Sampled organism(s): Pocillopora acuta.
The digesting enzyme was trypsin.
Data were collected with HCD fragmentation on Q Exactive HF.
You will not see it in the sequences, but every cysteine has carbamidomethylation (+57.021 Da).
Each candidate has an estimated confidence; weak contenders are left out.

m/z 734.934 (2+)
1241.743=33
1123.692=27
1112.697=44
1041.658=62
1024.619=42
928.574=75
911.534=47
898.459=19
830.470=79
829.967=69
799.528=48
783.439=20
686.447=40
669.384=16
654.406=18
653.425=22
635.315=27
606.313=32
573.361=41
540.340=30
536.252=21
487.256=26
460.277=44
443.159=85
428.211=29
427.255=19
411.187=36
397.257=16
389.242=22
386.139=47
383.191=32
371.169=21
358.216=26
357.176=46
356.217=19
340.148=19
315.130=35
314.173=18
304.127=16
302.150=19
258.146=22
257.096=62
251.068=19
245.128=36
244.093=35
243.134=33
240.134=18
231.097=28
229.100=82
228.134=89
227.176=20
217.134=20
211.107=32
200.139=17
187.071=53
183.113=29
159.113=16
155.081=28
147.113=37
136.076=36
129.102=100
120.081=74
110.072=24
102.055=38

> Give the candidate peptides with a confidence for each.
LNEALEILLALEK (confidence 0.99)

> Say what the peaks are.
{"102.055": "imm E", "129.102": "y1-H2O", "147.113": "y1", "200.139": "a2", "211.107": "b2-NH3", "228.134": "b2", "258.146": "y2-H2O", "314.173": "internal EAL", "315.130": "internal NEA", "340.148": "b3-NH3", "356.217": "internal LEI", "357.176": "b3", "389.242": "y3", "411.187": "b4-NH3", "427.255": "internal ALEI", "428.211": "b4", "460.277": "y4", "573.361": "y5", "669.384": "y12-H2O++", "686.447": "y6", "799.528": "y7", "911.534": "y8-NH3", "928.574": "y8", "1024.619": "y9-NH3", "1041.658": "y9", "1112.697": "y10", "1241.743": "y11"}

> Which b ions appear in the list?
b2, b3 and b4.

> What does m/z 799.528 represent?
Peak at m/z 799.528, assigned y7: the last 7 residues (ILLALEK), charge 1+.

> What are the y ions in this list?
y1, y3, y4, y5, y6, y7, y8, y9, y10 and y11.

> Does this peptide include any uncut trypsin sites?
Zero.